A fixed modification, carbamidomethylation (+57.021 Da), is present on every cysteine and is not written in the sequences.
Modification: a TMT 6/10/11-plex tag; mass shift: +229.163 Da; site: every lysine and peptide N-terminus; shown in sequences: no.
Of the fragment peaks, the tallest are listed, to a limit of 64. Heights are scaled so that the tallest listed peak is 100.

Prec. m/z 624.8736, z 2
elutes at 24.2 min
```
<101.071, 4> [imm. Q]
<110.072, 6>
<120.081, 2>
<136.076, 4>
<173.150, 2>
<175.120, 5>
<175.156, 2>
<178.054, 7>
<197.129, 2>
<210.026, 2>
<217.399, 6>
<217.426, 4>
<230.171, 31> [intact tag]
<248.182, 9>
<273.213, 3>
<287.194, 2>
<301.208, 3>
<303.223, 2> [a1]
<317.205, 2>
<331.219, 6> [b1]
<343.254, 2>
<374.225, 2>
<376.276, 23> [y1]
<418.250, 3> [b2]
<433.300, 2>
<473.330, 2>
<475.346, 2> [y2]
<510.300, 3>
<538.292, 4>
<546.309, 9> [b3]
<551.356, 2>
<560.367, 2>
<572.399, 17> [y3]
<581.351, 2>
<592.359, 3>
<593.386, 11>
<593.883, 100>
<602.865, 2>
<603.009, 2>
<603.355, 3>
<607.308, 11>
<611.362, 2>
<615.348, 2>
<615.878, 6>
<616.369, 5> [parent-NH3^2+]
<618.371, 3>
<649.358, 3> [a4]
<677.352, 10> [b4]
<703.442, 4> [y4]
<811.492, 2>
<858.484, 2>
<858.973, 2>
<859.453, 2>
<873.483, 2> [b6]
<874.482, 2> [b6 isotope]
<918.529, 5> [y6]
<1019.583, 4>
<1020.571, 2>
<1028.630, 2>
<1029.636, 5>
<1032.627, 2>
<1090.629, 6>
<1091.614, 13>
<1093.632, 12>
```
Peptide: TSQMPVK
P(correct): 0.99
Modifications: only the fixed ones; Chemical formula: C49[13C]8H99N11[15N]2O15S; Calculated monoisotopic mass: 1247.7313 Da; Intensity explained: 32%; Cleavages seen: 6 of 6; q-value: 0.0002; From protein: BTB/POZ domain-containing protein KCTD5 (Kctd5, B5DEL1); Position in protein: 149-155; Organism: Rattus norvegicus

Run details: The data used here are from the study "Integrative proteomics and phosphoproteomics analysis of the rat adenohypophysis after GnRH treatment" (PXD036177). Species sampled: Rattus norvegicus. Digestion enzyme: trypsin. Instrument: Q Exactive HF, HCD.